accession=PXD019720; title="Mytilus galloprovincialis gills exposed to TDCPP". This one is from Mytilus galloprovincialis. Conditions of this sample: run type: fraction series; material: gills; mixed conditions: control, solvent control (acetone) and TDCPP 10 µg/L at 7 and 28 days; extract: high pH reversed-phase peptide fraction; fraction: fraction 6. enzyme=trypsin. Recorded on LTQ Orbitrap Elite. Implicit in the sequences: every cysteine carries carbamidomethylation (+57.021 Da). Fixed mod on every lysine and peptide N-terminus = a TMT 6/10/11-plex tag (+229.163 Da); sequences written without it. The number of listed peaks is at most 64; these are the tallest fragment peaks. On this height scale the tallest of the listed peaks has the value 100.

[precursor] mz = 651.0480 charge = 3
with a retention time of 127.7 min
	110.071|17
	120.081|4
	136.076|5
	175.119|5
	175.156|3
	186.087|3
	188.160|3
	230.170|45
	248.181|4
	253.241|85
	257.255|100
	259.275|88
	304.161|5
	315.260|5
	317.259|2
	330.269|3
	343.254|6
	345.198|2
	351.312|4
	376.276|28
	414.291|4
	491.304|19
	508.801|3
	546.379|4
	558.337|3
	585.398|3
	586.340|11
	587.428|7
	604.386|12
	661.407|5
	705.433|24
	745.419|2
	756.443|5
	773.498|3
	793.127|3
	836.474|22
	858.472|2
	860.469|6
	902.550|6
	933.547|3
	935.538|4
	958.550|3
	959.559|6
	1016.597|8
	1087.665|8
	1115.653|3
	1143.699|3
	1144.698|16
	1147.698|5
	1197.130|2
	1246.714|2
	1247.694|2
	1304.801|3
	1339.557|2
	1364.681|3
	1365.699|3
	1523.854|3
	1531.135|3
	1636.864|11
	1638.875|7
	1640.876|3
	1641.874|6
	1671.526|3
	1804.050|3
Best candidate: KWENVMTIDK (high) / KWENVMTLDK (very low)
Calculated mass: 1950.1217 Da
Fragment assignments for the first candidate: cleaved tag 230.170, y1 376.276, y4 705.433, y5 836.474, y2 491.304, y3 604.386, b4 1016.597, a5 1087.665, b1 587.428, b3 902.550, y6 935.538, b5^2 558.337, b5 1115.653, b4^2 508.801, b2 773.498, b6 1246.714